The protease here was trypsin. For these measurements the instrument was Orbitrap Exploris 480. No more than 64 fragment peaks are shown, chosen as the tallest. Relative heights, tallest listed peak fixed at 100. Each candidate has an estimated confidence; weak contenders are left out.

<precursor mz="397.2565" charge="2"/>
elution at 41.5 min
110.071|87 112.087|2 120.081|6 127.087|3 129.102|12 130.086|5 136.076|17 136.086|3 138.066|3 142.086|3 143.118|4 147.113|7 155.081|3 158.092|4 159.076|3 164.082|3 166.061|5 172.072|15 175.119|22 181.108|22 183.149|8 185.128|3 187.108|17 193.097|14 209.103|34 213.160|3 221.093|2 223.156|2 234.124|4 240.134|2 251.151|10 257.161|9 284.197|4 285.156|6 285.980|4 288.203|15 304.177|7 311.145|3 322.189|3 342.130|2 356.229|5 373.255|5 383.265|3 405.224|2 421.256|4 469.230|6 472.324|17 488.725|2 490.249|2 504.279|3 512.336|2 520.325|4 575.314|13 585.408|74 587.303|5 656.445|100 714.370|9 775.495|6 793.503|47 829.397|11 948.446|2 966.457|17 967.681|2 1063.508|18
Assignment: HALVVVR (0.99)
Mods: none
Molecular formula: C36H64N12O8
Theoretical neutral mass: 792.4970 Da
Intensity explained: 62%
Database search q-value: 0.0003
Precursor neutral mass: 792.498 Da
Ion assignments:
110.071|87[imm H] 112.087|2[imm R-NH3] 120.081|6[?] 127.087|3[?] 129.102|12[?] 130.086|5[?] 136.076|17[?] 136.086|3[?] 138.066|3[?] 142.086|3[?] 143.118|4[?] 147.113|7[?] 155.081|3[?] 158.092|4[y1-NH3] 159.076|3[?] 164.082|3[?] 166.061|5[?] 172.072|15[?] 175.119|22[y1] 181.108|22[a2] 183.149|8[?] 185.128|3[internal AL] 187.108|17[?] 193.097|14[?] 209.103|34[b2] 213.160|3[internal LV] 221.093|2[?] 223.156|2[?] 234.124|4[?] 240.134|2[?] 251.151|10[?] 257.161|9[y2-NH3] 284.197|4[internal ALV] 285.156|6[?] 285.980|4[?] 288.203|15[?] 304.177|7[b3-H2O] 311.145|3[?] 322.189|3[b3] 342.130|2[?] 356.229|5[y3-NH3] 373.255|5[y3] 383.265|3[internal ALVV] 405.224|2[?] 421.256|4[b4] 469.230|6[?] 472.324|17[y4] 488.725|2[?] 490.249|2[?] 504.279|3[?] 512.336|2[?] 520.325|4[b5] 575.314|13[?] 585.408|74[y5] 587.303|5[?] 656.445|100[y6] 714.370|9[?] 775.495|6[?] 793.503|47[precursor] 829.397|11[?] 948.446|2[?] 966.457|17[?] 967.681|2[?] 1063.508|18[?]